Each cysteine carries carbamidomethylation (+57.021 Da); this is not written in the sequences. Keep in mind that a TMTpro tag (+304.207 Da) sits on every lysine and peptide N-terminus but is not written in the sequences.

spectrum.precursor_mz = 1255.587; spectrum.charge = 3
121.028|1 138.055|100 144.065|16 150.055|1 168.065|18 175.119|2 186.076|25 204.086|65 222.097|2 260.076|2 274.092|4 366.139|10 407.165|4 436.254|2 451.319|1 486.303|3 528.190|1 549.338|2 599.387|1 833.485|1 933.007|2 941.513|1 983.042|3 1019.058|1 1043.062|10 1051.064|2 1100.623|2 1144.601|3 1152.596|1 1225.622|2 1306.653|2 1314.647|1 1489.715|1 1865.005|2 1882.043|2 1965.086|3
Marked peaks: oxonium HexNAc fragment 138.055, oxonium HexNAc fragment 144.065, oxonium HexNAc-2H2O 168.065, y1 175.119, oxonium HexNAc-H2O 186.076, oxonium HexNAc 204.086, oxonium NeuAc-H2O 274.092, oxonium HexHexNAc 366.139, b1 436.254, y4 486.303, oxonium Hex2HexNAc 528.190, b2 549.338, y5 599.387, y7 833.485, Y1++ 1043.062, Y2++ 1144.601, Y3++ 1225.622, Y4++ 1306.653, Y0 1882.043
Best candidate: MIENGSLSFLPTLR with an N-glycan of about 1882 Da, composition not settled, taking the precursor as the M+1 isotope peak
Probability: 90%
Observed mass: 3763.739 Da

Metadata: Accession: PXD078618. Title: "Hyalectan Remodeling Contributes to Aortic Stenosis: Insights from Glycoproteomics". Sampled organism(s): Homo sapiens. Glycoproteomic profiling of human aortic valve leaflets to study extracellular matrix and proteoglycan (hyalectan) remodeling in calcific aortic valve disease. Control valves from transplant donors were compared with noncalcified and calcified regions of diseased valves, multiplexed by TMTpro labelling with a pooled reference channel. The sample: material: aortic valve leaflet; extract: guanidine HCl extract, glycopeptide enriched (HILIC-Z); multiplexed groups: control valve, noncalcified and calcified regions of diseased valve, pooled reference. The peptides result from digestion with trypsin. Run on Orbitrap Ascend, fragmented with HCD.